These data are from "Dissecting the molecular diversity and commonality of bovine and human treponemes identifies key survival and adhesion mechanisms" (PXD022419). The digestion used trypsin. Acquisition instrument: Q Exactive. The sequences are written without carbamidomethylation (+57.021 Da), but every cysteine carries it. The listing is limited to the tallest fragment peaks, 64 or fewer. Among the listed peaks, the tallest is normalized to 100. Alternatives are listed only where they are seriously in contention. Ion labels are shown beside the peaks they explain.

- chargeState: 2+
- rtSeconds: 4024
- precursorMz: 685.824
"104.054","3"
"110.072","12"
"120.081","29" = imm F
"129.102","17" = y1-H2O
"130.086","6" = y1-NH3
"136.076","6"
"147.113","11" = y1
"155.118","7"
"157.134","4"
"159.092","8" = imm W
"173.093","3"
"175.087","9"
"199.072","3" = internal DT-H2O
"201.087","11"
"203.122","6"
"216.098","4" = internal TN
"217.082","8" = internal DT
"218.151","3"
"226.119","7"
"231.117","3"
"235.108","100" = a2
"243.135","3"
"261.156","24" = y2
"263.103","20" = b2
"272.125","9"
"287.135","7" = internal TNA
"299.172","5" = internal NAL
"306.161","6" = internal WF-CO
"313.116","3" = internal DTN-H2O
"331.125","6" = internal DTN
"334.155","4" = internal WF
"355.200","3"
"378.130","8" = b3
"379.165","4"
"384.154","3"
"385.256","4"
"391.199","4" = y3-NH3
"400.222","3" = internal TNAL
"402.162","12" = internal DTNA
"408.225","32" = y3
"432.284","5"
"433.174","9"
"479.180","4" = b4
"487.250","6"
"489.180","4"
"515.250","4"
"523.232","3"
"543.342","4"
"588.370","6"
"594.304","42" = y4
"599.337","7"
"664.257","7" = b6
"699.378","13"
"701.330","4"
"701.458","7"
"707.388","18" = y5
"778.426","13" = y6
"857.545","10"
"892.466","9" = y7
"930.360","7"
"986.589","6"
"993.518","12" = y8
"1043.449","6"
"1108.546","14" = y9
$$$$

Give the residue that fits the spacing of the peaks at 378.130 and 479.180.
Measured gap 101.050 versus residue mass 101.048: a match to threonine (T).

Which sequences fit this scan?
DFDTNALWFNK
ID confidence: 0.99
Likely also present: AEALEGVIGVLTAK/2 at m/z 685.90, with 201.087 is b2, 218.151 is y2, 272.125 is b3, 432.284 is y4, 588.370 is y6, 701.458 is y7, 857.545 is y9, 986.589 is y10